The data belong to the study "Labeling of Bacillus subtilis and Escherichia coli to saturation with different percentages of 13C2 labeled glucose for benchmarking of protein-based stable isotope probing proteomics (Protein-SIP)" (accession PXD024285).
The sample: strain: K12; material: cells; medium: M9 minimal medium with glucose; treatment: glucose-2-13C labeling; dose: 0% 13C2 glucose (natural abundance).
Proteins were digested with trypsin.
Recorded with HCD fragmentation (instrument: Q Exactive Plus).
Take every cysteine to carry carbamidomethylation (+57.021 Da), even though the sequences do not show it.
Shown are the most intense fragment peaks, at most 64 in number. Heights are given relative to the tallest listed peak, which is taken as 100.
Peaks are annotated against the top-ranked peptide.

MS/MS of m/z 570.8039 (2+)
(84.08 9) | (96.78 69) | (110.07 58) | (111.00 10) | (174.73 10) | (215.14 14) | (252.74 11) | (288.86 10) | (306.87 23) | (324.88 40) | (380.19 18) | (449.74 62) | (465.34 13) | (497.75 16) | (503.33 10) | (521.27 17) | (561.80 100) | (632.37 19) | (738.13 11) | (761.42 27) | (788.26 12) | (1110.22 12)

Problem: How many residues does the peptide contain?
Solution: Residues: 9.

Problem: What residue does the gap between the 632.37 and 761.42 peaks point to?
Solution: The separation is 129.05, consistent with glutamate (E) at residue mass 129.04.

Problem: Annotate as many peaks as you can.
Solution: 503.33 -> y4; 632.37 -> y5; 761.42 -> y6; 449.74 -> y7^2+; 380.19 -> b3; 497.75 -> b8^2+; 215.14 -> a2; 561.80 -> precursor-H2O^2+; 84.08 -> immonium K-NH3; 110.07 -> immonium H

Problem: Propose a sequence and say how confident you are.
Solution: ELHEETVRK, probability 99%

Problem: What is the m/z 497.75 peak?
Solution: The ion b8^2+ accounts for m/z 497.75: the first 8 residues (ELHEETVR), charge 2+.